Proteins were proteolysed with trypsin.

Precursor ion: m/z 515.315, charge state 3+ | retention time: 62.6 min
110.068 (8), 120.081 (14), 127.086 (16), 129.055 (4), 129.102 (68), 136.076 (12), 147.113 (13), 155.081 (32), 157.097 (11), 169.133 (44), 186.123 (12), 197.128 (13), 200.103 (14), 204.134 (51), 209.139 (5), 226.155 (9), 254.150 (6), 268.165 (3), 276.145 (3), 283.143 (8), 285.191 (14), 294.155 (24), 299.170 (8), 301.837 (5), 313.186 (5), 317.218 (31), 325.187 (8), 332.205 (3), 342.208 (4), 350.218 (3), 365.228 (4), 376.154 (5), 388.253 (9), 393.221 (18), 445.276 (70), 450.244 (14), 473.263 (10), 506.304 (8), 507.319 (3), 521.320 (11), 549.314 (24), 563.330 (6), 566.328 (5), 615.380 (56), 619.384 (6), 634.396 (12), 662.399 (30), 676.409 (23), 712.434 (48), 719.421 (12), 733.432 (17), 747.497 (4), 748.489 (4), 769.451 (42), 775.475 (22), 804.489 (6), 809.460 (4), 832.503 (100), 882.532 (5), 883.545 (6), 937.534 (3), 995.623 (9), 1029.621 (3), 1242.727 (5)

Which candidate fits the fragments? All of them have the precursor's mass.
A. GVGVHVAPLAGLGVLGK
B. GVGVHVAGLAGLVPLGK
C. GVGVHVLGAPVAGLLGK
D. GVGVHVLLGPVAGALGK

GVGVHVLLGPVAGALGK, candidate D. b and y ions matched to peaks: 8 for A, 8 for B, 11 for C and 17 for D.

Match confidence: near certain
Marked peaks: 127.086: internal GP-CO | 129.102: a2 | 147.113: y1 | 155.081: internal GP | 157.097: b2 | 169.133: internal PV-CO | 186.123: a3 | 197.128: internal PV | 200.103: internal AGA | 204.134: y2 | 254.150: internal GPV | 268.165: internal LGP | 285.191: a4 | 294.155: internal GVH | 299.170: internal VAGA | 313.186: b4 | 317.218: y3 | 325.187: internal GPVA | 350.218: internal HVL | 388.253: y4 | 393.221: internal VGVH | 445.276: y5 | 450.244: b5 | 521.320: a6 | 549.314: b6 | 615.380: y7 | 662.399: b7 | 712.434: y8 | 769.451: y9 | 775.475: b8 | 832.503: b9 | 882.532: y10 | 995.623: y11